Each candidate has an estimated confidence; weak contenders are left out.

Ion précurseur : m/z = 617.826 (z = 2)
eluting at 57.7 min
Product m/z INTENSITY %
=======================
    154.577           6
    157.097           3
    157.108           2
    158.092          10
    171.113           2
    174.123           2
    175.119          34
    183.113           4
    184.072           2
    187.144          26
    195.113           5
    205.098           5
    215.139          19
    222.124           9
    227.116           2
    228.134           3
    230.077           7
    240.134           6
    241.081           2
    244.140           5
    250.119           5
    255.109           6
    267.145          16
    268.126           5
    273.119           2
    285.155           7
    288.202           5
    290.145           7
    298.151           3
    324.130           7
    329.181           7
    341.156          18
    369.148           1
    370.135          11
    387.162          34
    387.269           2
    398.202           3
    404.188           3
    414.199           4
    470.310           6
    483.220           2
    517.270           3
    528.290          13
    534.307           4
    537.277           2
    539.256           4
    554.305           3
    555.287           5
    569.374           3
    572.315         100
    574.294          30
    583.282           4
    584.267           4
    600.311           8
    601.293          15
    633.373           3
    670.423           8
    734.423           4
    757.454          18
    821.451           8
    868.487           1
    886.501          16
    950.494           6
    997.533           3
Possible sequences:
1. [Formyl]-KQESTVM[Oxidation]VLR 90%
Modifications: formylation on the N-terminus and oxidation on M7; Calculated monoisotopic mass: 1233.6387 Da; Share of listed intensity explained: 30%; Backbone bonds with an ion: 9 of 9; Source protein: Poly(U)-binding-splicing factor PUF60 (Puf60, Q3UEB3); Location: 463-472; Neutral mass: 1233.637 Da; Order taken from the database: none
Explained peaks: b1 (157.10) | y1-18 (157.11) | y1-17 (158.09) | y1 (175.12) | b2-18 (267.15) | b2-17 (268.13) | b2 (285.16) | y2 (288.20) | y3 (387.27) | b3 (414.20) | y4-64 (470.31) | b4-18 (483.22) | y4 (534.31) | y5-64 (569.37) | b5-18 (584.27) | y5 (633.37) | y6-64 (670.42) | y6 (734.42) | y7-64 (757.45) | y7 (821.45) | y8-64 (886.50) | y8 (950.49)

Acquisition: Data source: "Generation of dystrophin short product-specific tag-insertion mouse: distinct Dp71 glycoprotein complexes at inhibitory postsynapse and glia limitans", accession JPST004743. The origin of the sample is Mus musculus. Cleaved with trypsin. Instrument: Q Exactive, HCD.